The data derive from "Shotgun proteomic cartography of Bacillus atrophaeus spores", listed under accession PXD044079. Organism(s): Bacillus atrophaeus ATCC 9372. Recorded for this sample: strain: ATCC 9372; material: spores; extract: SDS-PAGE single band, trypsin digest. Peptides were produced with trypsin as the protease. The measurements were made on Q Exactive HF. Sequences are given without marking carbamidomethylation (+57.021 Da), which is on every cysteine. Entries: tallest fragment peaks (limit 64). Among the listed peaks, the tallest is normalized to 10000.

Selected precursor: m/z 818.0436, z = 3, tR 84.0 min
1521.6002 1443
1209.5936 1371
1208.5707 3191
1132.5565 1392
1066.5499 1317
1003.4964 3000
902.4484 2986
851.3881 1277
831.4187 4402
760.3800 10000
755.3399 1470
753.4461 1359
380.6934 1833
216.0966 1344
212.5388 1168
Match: EDIDSFVNGGASQETAAPQETASK, toss-up
Precursor neutral mass: 2451.109 Da
Annotated peaks: y(7) (760.3800), y(8) (831.4187), y(10) (1003.4964), y(9) (902.4484), y(7)++ (380.6934), y(11) (1132.5565), internal SQ (216.0966)